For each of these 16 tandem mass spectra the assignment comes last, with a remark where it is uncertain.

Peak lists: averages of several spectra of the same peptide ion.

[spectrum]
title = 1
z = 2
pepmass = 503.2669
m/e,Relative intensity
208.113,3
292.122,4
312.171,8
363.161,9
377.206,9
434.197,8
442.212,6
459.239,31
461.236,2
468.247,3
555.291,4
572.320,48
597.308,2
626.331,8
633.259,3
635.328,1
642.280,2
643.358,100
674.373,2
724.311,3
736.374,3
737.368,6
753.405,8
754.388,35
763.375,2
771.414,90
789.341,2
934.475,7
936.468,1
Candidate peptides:
  AYQALFHR - almost certain, 99%
Modified residues: none | Monoisotopic mass: 1004.5192 Da | Stretches of unproven order: H7-R8
Identified fragments:
- 292.122: int YQ
- 312.171: y2
- 363.161: b3
- 434.197: b4
- 442.212: y3-NH3
- 459.239: y3
- 555.291: y4-NH3
- 572.320: y4
- 626.331: y5-NH3
- 643.358: y5
- 754.388: y6-NH3
- 771.414: y6
- 934.475: y7

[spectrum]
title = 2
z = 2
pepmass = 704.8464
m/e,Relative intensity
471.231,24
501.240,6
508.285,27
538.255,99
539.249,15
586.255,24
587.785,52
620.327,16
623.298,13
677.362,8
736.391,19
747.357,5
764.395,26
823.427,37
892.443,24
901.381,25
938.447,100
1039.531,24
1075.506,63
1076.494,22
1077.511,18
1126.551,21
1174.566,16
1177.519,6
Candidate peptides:
  AYVHDSLDIYGR - almost certain, 99%
Modified residues: none | Monoisotopic mass: 1407.6783 Da | Stretches of unproven order: A1-Y2, I9-Y10, G11-R12
Identified fragments:
- 471.231: b4
- 508.285: y4
- 538.255: y9(2+)
- 586.255: b5
- 587.785: y10(2+)
- 623.298: y5
- 736.391: y6
- 823.427: y7
- 901.381: b8
- 938.447: y8
- 1075.506: y9
- 1076.494: y9 iso1
- 1077.511: y9 iso2
- 1174.566: y10
- 1177.519: b10

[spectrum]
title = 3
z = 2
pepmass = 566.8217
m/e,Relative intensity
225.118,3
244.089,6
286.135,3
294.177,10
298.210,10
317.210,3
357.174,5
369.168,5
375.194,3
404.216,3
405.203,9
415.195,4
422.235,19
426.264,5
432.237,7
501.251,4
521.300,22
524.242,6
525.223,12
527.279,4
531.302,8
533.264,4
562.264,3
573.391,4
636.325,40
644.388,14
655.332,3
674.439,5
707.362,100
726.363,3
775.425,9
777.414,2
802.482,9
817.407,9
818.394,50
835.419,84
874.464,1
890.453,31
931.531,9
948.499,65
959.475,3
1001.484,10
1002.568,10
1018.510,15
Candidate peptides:
  ALLQADVQFK - almost certain, 99%
Modified residues: none | Monoisotopic mass: 1131.6288 Da | Stretches of unproven order: A1-L2, F9-K10
Identified fragments:
- 286.135: int ADV
- 294.177: y2
- 298.210: b3
- 375.194: int VQF
- 405.203: y3-NH3
- 422.235: y3
- 426.264: b4
- 521.300: y4
- 636.325: y5
- 707.362: y6
- 817.407: y7-H2O
- 818.394: y7-NH3
- 835.419: y7
- 948.499: y8

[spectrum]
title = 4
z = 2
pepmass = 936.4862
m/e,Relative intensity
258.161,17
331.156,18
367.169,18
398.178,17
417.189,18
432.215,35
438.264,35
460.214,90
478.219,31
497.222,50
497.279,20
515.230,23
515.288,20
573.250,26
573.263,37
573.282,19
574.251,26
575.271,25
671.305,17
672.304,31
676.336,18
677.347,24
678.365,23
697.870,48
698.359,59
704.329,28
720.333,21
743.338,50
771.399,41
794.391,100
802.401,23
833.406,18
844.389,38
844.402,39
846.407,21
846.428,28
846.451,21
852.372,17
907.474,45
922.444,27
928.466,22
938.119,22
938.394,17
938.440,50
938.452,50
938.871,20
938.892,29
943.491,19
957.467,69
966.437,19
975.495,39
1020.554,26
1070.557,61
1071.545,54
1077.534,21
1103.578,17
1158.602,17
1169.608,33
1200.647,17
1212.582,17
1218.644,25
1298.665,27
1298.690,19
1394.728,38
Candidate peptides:
  AATSFPQVILTAASFNPH - almost certain, 99%
Modified residues: none | Monoisotopic mass: 1870.9577 Da | Stretches of unproven order: A1-S4, A13-F15, N16-H18
Identified fragments:
- 331.156: b4
- 367.169: y3
- 438.264: int PQVI
- 460.214: b5-H2O
- 478.219: b5
- 575.271: b6
- 672.304: y6
- 697.870: y13(2+)
- 743.338: y7
- 771.399: y14(2+)
- 802.401: b8
- 844.389: y8
- 957.467: y9
- 1070.557: y10
- 1071.545: y10 iso1
- 1169.608: y11
- 1200.647: b12
- 1394.728: y13

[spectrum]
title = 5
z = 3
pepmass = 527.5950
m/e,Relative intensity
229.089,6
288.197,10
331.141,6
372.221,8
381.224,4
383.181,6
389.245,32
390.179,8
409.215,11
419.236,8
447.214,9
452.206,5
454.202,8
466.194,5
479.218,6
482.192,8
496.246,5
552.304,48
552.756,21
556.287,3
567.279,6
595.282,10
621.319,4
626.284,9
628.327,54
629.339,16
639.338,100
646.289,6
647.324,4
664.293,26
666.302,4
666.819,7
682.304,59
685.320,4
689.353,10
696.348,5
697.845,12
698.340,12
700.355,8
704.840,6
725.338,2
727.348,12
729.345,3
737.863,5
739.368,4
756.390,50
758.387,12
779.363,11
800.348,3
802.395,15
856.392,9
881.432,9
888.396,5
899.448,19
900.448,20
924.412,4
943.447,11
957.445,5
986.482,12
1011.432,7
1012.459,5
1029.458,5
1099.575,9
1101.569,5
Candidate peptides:
  DATGHLSPYSYTLR - almost certain, 99%
Modified residues: none | Monoisotopic mass: 1579.7631 Da | Stretches of unproven order: D1-A2, G4-H5, L13-R14
Identified fragments:
- 288.197: y2
- 372.221: y3-NH3
- 389.245: y3
- 390.179: b8(2+)
- 409.215: int TGHL
- 454.202: a5
- 482.192: b5
- 552.304: y4
- 567.279: a6
- 595.282: b6
- 621.319: y5-H2O
- 639.338: y5
- 647.324: y11(2+)
- 664.293: b7-H2O
- 682.304: b7
- 697.845: y12(2+)
- 698.340: y12(2+) iso1
- 725.338: int PYSYTL
- 779.363: b8
- 802.395: y6
- 881.432: y7-H2O
- 899.448: y7
- 900.448: y7 iso1
- 924.412: b9-H2O
- 986.482: y8
- 1011.432: b10-H2O
- 1029.458: b10
- 1099.575: y9

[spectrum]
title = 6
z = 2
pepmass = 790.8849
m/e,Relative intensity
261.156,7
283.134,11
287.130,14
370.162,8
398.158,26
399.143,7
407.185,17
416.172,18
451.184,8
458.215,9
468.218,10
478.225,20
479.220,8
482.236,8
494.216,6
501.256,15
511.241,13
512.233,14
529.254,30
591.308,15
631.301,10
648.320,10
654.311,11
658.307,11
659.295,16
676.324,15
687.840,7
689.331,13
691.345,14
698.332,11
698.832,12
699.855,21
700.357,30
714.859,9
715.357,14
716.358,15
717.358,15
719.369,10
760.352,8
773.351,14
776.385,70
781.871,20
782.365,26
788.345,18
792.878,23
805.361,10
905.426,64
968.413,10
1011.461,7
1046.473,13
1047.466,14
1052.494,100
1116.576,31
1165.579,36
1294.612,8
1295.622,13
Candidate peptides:
  ANTELFEGQLAMEK - almost certain, 99%
Modified residues: none | Monoisotopic mass: 1579.7552 Da | Stretches of unproven order: A1-N2, M12-K14
Identified fragments:
- 261.156: int LF
- 287.130: b3
- 398.158: b4-H2O
- 399.143: b4-NH3
- 407.185: y3
- 416.172: b4
- 458.215: int NTEL
- 478.225: y4
- 479.220: y4 iso1
- 501.256: a5
- 511.241: b5-H2O
- 512.233: b5-NH3
- 529.254: b5
- 591.308: y5
- 648.320: a6
- 658.307: b6-H2O
- 659.295: b6-NH3
- 676.324: b6
- 689.331: y12-H2O(2+)
- 698.332: y12(2+)
- 698.832: y12(2+) iso1
- 719.369: y6
- 776.385: y7
- 781.871: p-H2O(2+)
- 782.365: p-NH3(2+)
- 788.345: b7-NH3
- 805.361: b7
- 905.426: y8
- 1052.494: y9
- 1165.579: y10
- 1294.612: y11

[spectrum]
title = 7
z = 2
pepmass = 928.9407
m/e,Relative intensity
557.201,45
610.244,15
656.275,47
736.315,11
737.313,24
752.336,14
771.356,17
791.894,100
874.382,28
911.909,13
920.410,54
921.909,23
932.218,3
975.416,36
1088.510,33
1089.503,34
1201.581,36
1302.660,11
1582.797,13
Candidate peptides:
  C[+57.0215]NPNAVLLTHQSTMDR - highly likely, 90%
Modified residues: carbamidomethylation on C1 | Monoisotopic mass: 1855.8669 Da | Stretches of unproven order: C1-N2, P3-A5, Q11-R16
Identified fragments:
- 557.201: b5
- 656.275: b6
- 737.313: y6
- 752.336: b7-NH3
- 791.894: y14(2+)
- 874.382: y7
- 920.410: p-NH3(2+)
- 975.416: y8
- 1088.510: y9
- 1089.503: y9 iso1
- 1201.581: y10
- 1582.797: y14

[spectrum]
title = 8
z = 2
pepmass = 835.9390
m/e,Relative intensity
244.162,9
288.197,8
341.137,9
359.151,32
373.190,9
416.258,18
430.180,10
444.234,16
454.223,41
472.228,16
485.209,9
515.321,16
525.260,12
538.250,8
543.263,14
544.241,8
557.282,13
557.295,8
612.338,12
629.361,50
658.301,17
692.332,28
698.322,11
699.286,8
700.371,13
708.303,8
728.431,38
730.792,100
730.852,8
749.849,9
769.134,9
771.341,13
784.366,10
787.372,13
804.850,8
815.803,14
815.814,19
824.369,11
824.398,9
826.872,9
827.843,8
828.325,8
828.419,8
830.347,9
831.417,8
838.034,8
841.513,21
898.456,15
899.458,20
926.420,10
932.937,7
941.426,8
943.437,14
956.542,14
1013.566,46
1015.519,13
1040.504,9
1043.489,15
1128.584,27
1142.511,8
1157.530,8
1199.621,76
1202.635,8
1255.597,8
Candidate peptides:
  AAESIADGDLVNVQIR - almost certain, 99%
Modified residues: none | Monoisotopic mass: 1669.8635 Da | Stretches of unproven order: A1-E3, I15-R16
Identified fragments:
- 288.197: y2
- 341.137: b4-H2O
- 359.151: b4
- 416.258: y3
- 444.234: a5
- 454.223: b5-H2O
- 472.228: b5
- 515.321: y4
- 525.260: b6-H2O
- 543.263: b6
- 612.338: y5-NH3
- 629.361: y5
- 658.301: b7
- 700.371: y13(2+)
- 728.431: y6
- 830.347: b9
- 841.513: y7
- 943.437: b10
- 956.542: y8
- 1013.566: y9
- 1128.584: y10
- 1199.621: y11
- 1255.597: b13

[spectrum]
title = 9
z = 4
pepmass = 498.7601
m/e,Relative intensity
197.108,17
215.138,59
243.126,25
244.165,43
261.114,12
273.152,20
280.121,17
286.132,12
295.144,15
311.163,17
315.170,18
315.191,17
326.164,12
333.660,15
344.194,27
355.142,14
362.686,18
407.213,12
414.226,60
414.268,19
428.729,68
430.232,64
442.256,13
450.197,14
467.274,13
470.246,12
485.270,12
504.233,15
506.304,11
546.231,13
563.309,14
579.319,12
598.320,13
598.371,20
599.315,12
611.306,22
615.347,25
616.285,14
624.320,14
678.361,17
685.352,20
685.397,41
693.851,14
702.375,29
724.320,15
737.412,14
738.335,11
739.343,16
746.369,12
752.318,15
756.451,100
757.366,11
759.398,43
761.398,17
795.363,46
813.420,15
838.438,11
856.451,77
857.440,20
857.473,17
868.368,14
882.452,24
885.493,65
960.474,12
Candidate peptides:
  ADKPYYGIDLPGSGKPTGR - almost certain, 99%
Modified residues: none | Monoisotopic mass: 1991.0112 Da | Stretches of unproven order: A1-Y6, I8-D9, G14-K15, P16-R19
Identified fragments:
- 273.152: int SGK
- 286.132: int GID
- 315.170: y3-H2O
- 326.164: int DLP
- 428.729: y9(2+)
- 430.232: y4
- 485.270: y10(2+)
- 504.233: int DKPY
- 598.320: y6-NH3
- 615.347: y6
- 685.352: y7-NH3
- 702.375: y7
- 738.335: b6
- 759.398: y8
- 795.363: b7
- 838.438: y9-H2O
- 856.451: y9
- 857.440: y9 iso1

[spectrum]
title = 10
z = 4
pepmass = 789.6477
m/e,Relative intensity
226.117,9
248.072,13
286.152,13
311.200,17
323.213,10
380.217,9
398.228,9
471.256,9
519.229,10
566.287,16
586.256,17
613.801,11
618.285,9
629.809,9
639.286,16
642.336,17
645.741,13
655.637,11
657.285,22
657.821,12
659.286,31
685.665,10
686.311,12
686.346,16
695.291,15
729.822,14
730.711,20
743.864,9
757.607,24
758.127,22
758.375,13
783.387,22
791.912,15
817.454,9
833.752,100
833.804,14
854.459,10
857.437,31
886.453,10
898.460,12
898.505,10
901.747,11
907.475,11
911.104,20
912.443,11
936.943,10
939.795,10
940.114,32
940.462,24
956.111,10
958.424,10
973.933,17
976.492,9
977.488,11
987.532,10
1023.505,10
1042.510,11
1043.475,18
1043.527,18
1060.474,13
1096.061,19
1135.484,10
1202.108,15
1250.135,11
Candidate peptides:
  AGPLSC[+57.0215]APPDPAVYDRPVIGIVSHPGDGAGGR - about even, 60%
Identified fragments:
- 226.117: b3
- 586.256: b6
- 639.286: b7-H2O
- 657.285: b7
- 686.311: y8
- 730.711: y22(3+)
- 833.752: y25(3+)
- 857.437: y26(3+)
- 939.795: y28(3+)
- 940.114: y28(3+) iso1
- 940.462: y28(3+) iso2
- 977.488: y29(3+)
- 1250.135: y25(2+)

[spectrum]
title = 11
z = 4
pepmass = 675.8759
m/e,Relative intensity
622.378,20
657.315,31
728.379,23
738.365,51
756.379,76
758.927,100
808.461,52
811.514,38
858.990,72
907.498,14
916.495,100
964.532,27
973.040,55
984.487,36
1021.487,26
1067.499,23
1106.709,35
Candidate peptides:
  AAAGTLDGVIDTVSADHPVVPLLDLLK - highly likely, 90%
Modified residues: none | Monoisotopic mass: 2699.4745 Da | Stretches of unproven order: A1-G8, S14-D16, P18-V20, P21-K27
Identified fragments:
- 622.378: y11(2+)
- 657.315: b8
- 728.379: a9
- 738.365: b9-H2O
- 756.379: b9
- 758.927: y14(2+)
- 808.461: y15(2+)
- 811.514: y7
- 858.990: y16(2+)
- 907.498: y17-H2O(2+)
- 916.495: y17(2+)
- 964.532: y18-NH3(2+)
- 973.040: y18(2+)
- 984.487: b11
- 1106.709: y10

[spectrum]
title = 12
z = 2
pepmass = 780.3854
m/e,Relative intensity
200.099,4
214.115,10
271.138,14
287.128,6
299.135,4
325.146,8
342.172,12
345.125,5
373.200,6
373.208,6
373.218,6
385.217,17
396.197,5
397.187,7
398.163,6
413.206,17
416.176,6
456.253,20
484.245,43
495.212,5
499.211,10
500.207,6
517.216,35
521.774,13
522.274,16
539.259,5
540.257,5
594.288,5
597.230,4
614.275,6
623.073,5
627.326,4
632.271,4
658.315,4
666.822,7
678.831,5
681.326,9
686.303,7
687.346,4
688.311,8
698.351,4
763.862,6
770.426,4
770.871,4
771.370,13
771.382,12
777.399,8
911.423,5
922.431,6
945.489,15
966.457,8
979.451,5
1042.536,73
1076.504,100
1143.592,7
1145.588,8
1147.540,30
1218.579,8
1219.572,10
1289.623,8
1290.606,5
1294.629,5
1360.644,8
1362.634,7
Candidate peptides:
  AQAAAAPGGDRPMVTF - almost certain, 99%
Modified residues: none | Monoisotopic mass: 1558.7562 Da | Stretches of unproven order: A1-Q2, G9-R11, P12-F16
Identified fragments:
- 200.099: b2
- 214.115: int AAA
- 271.138: b3
- 325.146: b4-NH3
- 342.172: b4
- 385.217: a5
- 413.206: b5
- 456.253: a6
- 484.245: b6
- 594.288: y5
- 771.370: p-H2O(2+)
- 922.431: y8
- 966.457: b11
- 979.451: y9
- 1076.504: y10
- 1147.540: y11
- 1218.579: y12
- 1219.572: y12 iso1
- 1289.623: y13
- 1290.606: y13 iso1
- 1360.644: y14

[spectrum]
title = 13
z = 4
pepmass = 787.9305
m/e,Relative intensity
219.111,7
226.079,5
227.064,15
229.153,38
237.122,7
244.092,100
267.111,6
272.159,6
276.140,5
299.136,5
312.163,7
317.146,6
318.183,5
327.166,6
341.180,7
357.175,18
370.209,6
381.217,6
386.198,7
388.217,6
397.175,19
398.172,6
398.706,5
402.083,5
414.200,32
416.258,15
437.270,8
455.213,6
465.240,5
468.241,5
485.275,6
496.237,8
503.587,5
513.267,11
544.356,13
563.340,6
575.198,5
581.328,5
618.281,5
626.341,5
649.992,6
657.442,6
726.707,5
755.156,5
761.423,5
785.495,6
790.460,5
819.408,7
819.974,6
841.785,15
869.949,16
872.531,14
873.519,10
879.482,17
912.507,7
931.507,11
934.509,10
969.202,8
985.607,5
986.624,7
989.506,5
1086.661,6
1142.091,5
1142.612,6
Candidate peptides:
  DQLGVLGALTSAGVKPDGGYYTLSQIKGAIR - highly likely, 90%
Modified residues: none | Monoisotopic mass: 3147.6928 Da | Stretches of unproven order: D1-Q2, G7-L9, T10-K15, P16-Y21, G28-R31
Identified fragments:
- 226.079: b2-H2O
- 227.064: b2-NH3
- 244.092: b2
- 317.146: int TSAG
- 341.180: int KPD
- 357.175: b3
- 386.198: a4
- 397.175: b4-NH3
- 398.172: b4-NH3 iso1
- 414.200: b4
- 416.258: y4
- 465.240: int YTLS
- 485.275: a5
- 496.237: b5-NH3
- 513.267: b5
- 544.356: y5
- 626.341: b6
- 657.442: y6
- 761.423: y22(3+)
- 785.495: y7
- 841.785: y25(3+)
- 869.949: y16(2+)
- 872.531: y8
- 879.482: y26(3+)
- 912.507: y27(3+)
- 931.507: y28(3+)
- 969.202: y29(3+)
- 985.607: y9
- 1086.661: y10

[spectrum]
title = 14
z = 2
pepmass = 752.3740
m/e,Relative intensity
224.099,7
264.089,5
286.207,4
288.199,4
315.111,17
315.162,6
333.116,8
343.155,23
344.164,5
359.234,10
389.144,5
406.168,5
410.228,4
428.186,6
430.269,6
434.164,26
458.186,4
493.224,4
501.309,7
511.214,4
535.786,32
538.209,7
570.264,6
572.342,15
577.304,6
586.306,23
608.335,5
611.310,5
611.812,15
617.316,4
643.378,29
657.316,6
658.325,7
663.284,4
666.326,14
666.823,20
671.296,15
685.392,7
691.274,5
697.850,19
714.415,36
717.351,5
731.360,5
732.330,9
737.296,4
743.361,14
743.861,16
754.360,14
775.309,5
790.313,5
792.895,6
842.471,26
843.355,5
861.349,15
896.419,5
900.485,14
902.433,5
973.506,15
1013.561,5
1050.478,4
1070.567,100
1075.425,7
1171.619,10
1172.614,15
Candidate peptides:
  ATC[+57.0215]TPMQAAAAAALR - almost certain, 99%
Modified residues: carbamidomethylation on C3 | Monoisotopic mass: 1502.7334 Da | Stretches of unproven order: A1-T2, L14-R15
Identified fragments:
- 288.199: y2
- 315.111: b3-H2O
- 333.116: b3
- 359.234: y3
- 406.168: a4
- 428.186: int PMQA
- 430.269: y4
- 434.164: b4
- 501.309: y5
- 535.786: y11(2+)
- 570.264: int PMQAAA
- 572.342: y6
- 577.304: y12-H2O(2+)
- 586.306: y12(2+)
- 643.378: y7
- 657.316: y13-H2O(2+)
- 666.326: y13(2+)
- 666.823: y13(2+) iso1
- 714.415: y8
- 743.361: p-H2O(2+)
- 743.861: p-NH3(2+)
- 790.313: b7
- 842.471: y9
- 861.349: b8
- 973.506: y10
- 1070.567: y11
- 1171.619: y12

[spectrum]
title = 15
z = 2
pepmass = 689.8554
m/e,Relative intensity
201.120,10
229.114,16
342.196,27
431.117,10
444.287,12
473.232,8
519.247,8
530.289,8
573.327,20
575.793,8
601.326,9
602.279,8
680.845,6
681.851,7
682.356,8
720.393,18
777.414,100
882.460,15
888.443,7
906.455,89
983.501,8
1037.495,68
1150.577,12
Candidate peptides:
  DLLMEGFEGLVR - almost certain, 99%
Modified residues: none | Monoisotopic mass: 1377.6962 Da | Stretches of unproven order: D1-L2, G9-R12
Identified fragments:
- 201.120: a2
- 229.114: b2
- 342.196: b3
- 444.287: y4
- 473.232: b4
- 519.247: y9(2+)
- 573.327: y5
- 575.793: y10(2+)
- 602.279: b5
- 680.845: p-H2O(2+)
- 720.393: y6
- 777.414: y7
- 888.443: y8-H2O
- 906.455: y8
- 1037.495: y9
- 1150.577: y10

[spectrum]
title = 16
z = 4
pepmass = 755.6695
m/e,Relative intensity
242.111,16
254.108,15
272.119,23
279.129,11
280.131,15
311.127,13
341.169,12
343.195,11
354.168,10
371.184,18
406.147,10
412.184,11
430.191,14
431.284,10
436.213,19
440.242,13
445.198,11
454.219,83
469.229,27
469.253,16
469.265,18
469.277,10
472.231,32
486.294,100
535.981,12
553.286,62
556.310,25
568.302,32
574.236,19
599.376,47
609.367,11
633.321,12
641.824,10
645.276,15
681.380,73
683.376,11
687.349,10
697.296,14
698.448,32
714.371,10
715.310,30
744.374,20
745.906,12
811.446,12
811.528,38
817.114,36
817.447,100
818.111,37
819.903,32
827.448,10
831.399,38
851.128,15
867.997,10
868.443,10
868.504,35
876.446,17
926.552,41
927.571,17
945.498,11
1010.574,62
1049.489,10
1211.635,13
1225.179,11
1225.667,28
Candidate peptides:
  [+42.0106]-AGTVTVPGSSTPSTPLLKDELDIVIPTIR - highly likely, 90%
Modified residues: acetylation on the N-terminus | Monoisotopic mass: 3018.6489 Da | Stretches of unproven order: A1-T3, P7-T11, P12-T14, P15-L21, P26-R29
Identified fragments:
- 242.111: int PGS
- 254.108: b3-H2O
- 272.119: b3
- 343.195: a4
- 371.184: b4
- 430.191: int PGSST
- 454.219: b5-H2O
- 469.277: y4-NH3
- 472.231: b5
- 486.294: y4
- 553.286: b6-H2O
- 599.376: y5
- 698.448: y6
- 811.528: y7
- 817.114: y23(3+)
- 817.447: y23(3+) iso1
- 867.997: y15(2+)
- 926.552: y8
- 927.571: y8 iso1
- 1010.574: y18(2+)
- 1225.179: y23(2+)
- 1225.667: y23(2+) iso1

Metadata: The sample originates from Zea mays. Method used for fragmentation: CID.